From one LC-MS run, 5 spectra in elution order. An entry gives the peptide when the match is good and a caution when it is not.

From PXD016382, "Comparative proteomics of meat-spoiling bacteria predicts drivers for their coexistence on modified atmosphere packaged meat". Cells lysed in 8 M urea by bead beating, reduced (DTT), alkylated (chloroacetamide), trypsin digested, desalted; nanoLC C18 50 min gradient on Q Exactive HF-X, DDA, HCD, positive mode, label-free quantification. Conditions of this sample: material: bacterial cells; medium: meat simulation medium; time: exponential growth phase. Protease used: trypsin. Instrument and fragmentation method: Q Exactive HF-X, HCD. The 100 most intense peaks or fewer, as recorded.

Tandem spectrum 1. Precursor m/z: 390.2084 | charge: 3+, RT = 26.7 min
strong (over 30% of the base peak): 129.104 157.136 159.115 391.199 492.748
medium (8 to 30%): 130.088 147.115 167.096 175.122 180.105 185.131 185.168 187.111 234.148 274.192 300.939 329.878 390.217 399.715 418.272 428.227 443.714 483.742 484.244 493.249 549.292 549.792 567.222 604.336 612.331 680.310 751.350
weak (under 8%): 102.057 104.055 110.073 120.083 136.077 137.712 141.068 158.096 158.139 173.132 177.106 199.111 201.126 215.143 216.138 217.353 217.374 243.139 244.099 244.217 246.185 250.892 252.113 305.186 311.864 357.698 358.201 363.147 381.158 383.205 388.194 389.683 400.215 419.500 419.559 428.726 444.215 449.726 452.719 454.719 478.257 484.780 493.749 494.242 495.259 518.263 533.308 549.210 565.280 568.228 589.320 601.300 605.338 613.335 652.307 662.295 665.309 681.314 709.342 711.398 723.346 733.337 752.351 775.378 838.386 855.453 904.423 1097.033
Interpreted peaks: 147.115 [y1 +K] | 234.148 [y2 +S] | 305.186 [y3 +A] | 418.272 [y4 +L] | 604.336 [y6 +AD] | 399.715 [y7^2 +H[Carbamidomethyl]] | 428.227 [y8^2 +G] | 492.748 [y9^2 +E] | 549.292 [y10^2 +L] | 185.131 [b2 +AL] | 565.280 [b5 +EGH[Carbamidomethyl]] | 751.350 [b7 +AD] | 129.104 [y1-18] | 130.088 [y1-17] | 216.138 [y2-18] | 201.126 [y4-17^2] | 483.742 [y9-18^2] | 733.337 [b7-18] | 157.136 [a2] | 215.143 [internal LE-28] | 243.139 [internal LE] | 252.113 [internal GH[Carbamidomethyl]] | 363.147 [internal EGH[Carbamidomethyl]-18] | 381.158 [internal EGH[Carbamidomethyl]] | 494.242 [internal LEGH[Carbamidomethyl]] | 102.057 [E immonium] | 110.073 [H immonium] | 158.139 [a2 isotope] | 400.215 [y7^2 isotope] | 428.726 [y8^2 isotope] | 484.244 [y9-18^2 isotope] | 493.249 [y9^2 isotope] | 493.749 [y9^2 2nd isotope] | 549.792 [y10^2 isotope] | 605.338 [y6 isotope] | 752.351 [b7 isotope]
Best candidate: ALEGH[Carbamidomethyl]ADLASK
Certainty: fair

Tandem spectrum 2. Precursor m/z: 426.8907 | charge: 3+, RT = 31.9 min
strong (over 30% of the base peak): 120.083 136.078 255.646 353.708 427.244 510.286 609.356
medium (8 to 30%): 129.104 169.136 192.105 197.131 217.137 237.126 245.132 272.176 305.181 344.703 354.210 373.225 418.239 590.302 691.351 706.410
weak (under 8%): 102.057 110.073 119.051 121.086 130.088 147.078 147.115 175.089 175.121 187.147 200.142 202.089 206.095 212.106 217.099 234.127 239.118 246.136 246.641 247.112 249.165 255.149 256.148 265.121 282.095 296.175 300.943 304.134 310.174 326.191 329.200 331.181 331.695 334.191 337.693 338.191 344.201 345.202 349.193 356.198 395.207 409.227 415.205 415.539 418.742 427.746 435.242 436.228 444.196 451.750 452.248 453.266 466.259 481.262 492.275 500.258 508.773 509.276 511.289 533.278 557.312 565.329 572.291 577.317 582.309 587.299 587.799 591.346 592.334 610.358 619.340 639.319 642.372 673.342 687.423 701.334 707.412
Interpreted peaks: 175.121 [y1 +R] | 337.693 [y5^2] | 395.207 [y6^2 +D] | 451.750 [y7^2 +L] | 508.773 [y8^2 +N] | 582.309 [y9^2 +F] | 500.258 [y8-17^2] | 234.127 [a2] | 120.083 [F immonium] | 121.086 [F immonium isotope] | 452.248 [y7^2 isotope] | 509.276 [y8^2 isotope]
Best candidate: NFNLDQTNRR at M+1
Certainty: fair

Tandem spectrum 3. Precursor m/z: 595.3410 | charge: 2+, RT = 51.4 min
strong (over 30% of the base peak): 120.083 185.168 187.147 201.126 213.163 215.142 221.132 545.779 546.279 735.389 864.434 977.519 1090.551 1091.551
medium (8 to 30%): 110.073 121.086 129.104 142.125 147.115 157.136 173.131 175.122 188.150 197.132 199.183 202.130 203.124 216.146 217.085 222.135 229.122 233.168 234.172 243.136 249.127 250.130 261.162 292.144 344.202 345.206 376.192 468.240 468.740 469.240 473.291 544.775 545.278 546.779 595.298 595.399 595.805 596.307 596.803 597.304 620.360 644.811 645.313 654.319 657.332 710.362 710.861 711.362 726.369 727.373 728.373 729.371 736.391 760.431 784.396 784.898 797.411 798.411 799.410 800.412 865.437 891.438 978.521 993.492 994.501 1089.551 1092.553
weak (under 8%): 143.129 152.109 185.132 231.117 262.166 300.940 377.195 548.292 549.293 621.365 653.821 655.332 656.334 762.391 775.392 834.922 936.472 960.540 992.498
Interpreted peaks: 175.122 [y1 +R] | 473.291 [y4 +GIQ] | 620.360 [y5 +F] | 735.389 [y6 +N[Deamidated]] | 864.434 [y7 +E] | 977.519 [y8 +I] | 213.163 [b2 +VL] | 185.168 [a2] | 120.083 [F immonium] | 121.086 [F immonium isotope] | 621.365 [y5 isotope] | 736.391 [y6 isotope] | 865.437 [y7 isotope] | 978.521 [y8 isotope]
Best candidate: VLIEN[Deamidated]FGIQR
Certainty: firm
Precursor mass error: +14.4 ppm | Intensity explained: 25% | Bond coverage: 6 of 9 | Protein's organism: Brochothrix thermosphacta

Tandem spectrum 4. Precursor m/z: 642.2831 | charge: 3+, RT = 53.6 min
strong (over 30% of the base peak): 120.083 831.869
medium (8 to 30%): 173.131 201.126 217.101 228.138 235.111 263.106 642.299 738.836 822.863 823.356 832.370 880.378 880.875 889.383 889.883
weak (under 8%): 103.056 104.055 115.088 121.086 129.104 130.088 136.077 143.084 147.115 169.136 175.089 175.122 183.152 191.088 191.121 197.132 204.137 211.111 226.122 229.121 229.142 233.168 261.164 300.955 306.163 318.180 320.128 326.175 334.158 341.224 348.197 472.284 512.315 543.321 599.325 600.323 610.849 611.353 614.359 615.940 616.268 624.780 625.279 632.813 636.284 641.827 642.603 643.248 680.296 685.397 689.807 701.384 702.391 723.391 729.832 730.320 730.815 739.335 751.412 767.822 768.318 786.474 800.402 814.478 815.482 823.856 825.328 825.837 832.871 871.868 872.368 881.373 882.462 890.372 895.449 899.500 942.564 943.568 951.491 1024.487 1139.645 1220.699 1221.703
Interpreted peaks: 147.115 [y1 +K] | 204.137 [y2 +G] | 318.180 [y3 +N] | 882.462 [y8] | 624.780 [y11^2 +VND[Cation:Ca]] | 738.836 [y13^2 +VE] | 831.869 [y15^2 +GE] | 889.383 [y16^2 +D] | 263.106 [b2 +FD] | 320.128 [b3 +G] | 129.104 [y1-18] | 130.088 [y1-17] | 616.268 [y11-17^2] | 680.296 [y12-18^2] | 729.832 [y13-18^2] | 730.320 [y13-17^2] | 822.863 [y15-18^2] | 880.378 [y16-18^2] | 880.875 [y16-17^2] | 235.111 [a2] | 636.284 [p-18^3] | 201.126 [internal EV-28] | 211.111 [internal EV-18] | 229.121 [internal EV] | 120.083 [F immonium] | 121.086 [F immonium isotope] | 625.279 [y11^2 isotope] | 739.335 [y13^2 isotope] | 832.370 [y15^2 isotope] | 832.871 [y15^2 2nd isotope] | 881.373 [y16-17^2 isotope] | 889.883 [y16^2 isotope]
Best candidate: FDGEVEVNDGFFNVNGK with a calcium ion in place of two protons (+37.947 Da) (unlocalised)
Certainty: good

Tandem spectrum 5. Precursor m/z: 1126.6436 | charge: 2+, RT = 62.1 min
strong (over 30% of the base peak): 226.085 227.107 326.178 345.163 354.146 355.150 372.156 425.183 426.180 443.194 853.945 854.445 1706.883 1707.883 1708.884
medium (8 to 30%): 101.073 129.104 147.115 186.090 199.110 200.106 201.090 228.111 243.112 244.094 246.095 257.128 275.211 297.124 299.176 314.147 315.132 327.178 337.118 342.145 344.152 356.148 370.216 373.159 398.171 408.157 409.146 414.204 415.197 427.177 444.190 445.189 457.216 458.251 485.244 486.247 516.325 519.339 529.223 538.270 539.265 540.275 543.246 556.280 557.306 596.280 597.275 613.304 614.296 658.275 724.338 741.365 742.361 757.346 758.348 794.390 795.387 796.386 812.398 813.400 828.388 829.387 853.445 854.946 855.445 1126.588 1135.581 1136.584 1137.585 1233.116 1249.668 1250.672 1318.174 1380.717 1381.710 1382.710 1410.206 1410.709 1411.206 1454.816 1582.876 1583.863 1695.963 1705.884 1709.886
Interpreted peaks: 147.115 [y1 +K] | 516.325 [y5] | 1454.816 [y14] | 1582.876 [y16 +GA] | 1695.963 [y17 +I] | 246.095 [b2 +MN] | 345.163 [b3 +V] | 458.251 [b4 +L] | 129.104 [y1-18] | 1250.672 [b13-18] | 101.073 [Q immonium]
Best candidate: MNVLVIGAN[Deamidated]GQIGQQLVANIAK
Certainty: fair